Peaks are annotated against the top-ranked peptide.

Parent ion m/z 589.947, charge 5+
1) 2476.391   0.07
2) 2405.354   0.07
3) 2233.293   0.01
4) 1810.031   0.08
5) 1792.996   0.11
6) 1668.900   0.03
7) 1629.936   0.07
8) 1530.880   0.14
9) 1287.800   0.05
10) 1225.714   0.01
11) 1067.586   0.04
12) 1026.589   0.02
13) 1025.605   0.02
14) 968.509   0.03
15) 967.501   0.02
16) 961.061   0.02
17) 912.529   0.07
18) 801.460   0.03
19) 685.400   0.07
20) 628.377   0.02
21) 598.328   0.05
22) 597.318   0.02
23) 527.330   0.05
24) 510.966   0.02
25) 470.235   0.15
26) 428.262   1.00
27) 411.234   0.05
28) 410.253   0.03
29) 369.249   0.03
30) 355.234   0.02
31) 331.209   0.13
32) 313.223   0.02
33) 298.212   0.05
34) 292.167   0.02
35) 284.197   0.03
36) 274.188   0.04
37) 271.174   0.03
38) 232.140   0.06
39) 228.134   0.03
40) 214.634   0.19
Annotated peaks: 214.634: y4++; 228.134: internal IGG; 232.140: y2; 292.167: internal YK; 331.209: y3; 410.253: y4-H2O; 411.234: y4-NH3; 428.262: y4; 470.235: b4; 510.966: b13+++; 527.330: y5; 598.328: b5; 628.377: y6; 685.400: y7; 912.529: y10; 961.061: b16++; 1025.605: y11; 1287.800: b11; 1530.880: b13; 1629.936: b14; 1792.996: b15; 2233.293: y21-H2O
Best candidate: RPTDKPLRLPLQDVYKIGGIGTVPVGR (confidence 99%)
Elemental formula: C133H225N39O36 | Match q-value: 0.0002 | Precursor neutral mass: 2944.699 Da

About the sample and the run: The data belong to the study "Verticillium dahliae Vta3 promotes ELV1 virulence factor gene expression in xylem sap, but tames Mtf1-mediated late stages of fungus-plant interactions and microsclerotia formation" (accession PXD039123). The sample was sourced from Verticillium dahliae JR2. Cleaved with trypsin. Spectra from Q Exactive HF. Processing: isotope clusters collapsed and converted to charge 1; other peaks left as measured.